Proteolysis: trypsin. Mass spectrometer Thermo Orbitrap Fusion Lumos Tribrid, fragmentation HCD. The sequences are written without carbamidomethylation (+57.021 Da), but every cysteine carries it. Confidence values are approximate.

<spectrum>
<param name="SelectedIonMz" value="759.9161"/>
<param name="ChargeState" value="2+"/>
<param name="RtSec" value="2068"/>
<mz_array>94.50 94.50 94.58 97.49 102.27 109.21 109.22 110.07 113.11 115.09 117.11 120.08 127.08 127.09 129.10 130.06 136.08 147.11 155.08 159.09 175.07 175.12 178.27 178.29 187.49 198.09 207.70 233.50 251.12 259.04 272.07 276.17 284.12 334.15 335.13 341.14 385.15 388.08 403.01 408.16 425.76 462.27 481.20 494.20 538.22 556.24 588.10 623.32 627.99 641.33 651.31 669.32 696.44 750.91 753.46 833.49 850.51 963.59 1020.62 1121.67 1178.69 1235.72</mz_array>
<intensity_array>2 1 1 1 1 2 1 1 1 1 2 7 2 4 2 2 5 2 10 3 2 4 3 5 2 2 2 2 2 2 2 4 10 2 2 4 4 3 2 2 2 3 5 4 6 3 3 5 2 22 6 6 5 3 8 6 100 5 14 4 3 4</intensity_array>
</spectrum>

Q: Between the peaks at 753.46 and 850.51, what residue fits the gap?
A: The residue mass of proline (P) is 97.05, which matches the gap of 97.05.

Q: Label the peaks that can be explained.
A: 175.12 y1 +R, 276.17 y2 +T, 696.44 y6, 753.46 y7 +G, 850.51 y8 +P, 425.76 y8(2+), 963.59 y9 +L, 1020.62 y10 +G, 1121.67 y11 +T, 1178.69 y12 +G, 1235.72 y13 +G, 155.08 b2 +PG, 284.12 b3 +E, 341.14 b4 +G, 556.24 b7 +GTG, 669.32 b8 +L, 833.49 y8-NH3, 481.20 b6-H2O, 538.22 b7-H2O, 651.31 b8-H2O, 127.09 a2, 641.33 a8, 750.91 precursor-H2O(2+)

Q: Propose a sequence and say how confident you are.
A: PGEGGTGLPGPPLITR
Reliability: high, 99%

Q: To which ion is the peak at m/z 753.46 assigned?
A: Ion: y7. m/z: 753.46. Corresponds to the last 7 residues (GPPLITR), charge 1+.